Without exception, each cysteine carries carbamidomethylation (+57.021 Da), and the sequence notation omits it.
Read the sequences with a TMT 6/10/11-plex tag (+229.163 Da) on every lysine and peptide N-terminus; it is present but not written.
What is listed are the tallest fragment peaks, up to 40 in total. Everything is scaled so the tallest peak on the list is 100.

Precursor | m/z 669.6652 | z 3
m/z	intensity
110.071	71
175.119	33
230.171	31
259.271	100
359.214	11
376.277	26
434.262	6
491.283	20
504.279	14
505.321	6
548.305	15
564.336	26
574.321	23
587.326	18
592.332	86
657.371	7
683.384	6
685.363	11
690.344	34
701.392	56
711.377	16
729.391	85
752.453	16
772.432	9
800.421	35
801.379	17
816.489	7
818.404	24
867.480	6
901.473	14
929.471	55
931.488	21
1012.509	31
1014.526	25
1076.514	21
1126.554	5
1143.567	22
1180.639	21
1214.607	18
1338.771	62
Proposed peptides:
- GFGTHAEM[+15.9949]LQGETLDR, probability 0.99
Formula: C82[13C]4H136N23[15N]O29S
Monoisotopic mass: 2005.9730 Da
Error: +0.4 ppm
Matched intensity: 71%
Cleavages seen: 11 of 15
Source protein: Surfactin synthase subunit 3 (srfAC, Q08787)
Location: 1243-1258
Taxon: Bacillus subtilis
Precursor neutral mass: 2005.974 Da
Stretches of unproven order: G1-F2, G11-E12, T13-D15
Assigned peaks:
- immonium H, 110.071
- y1, 175.119
- tag ion, 230.171
- b2, 434.262
- b3, 491.283
- y4, 504.279
- a4, 564.336
- b4-H2O, 574.321
- b4, 592.332
- y6, 690.344
- a5, 701.392
- b5-H2O, 711.377
- b5, 729.391
- a6, 772.432
- b6, 800.421
- y7-NH3, 801.379
- y7, 818.404
- a7, 901.473
- b7, 929.471
- y8, 931.488
- b8-CH4SO, 1012.509
- y9-CH4SO, 1014.526
- b8, 1076.514
- y10-CH4SO, 1143.567
- y11-CH4SO, 1214.607

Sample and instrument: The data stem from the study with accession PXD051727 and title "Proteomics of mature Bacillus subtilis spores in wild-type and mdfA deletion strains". The sample was taken from Bacillus subtilis PY79. Recorded for this sample: strain: PY79; material: mature spores; extract: high pH reversed-phase peptide fraction; fraction: 2. The proteins underwent trypsin digestion. The measurements were made on Orbitrap Fusion.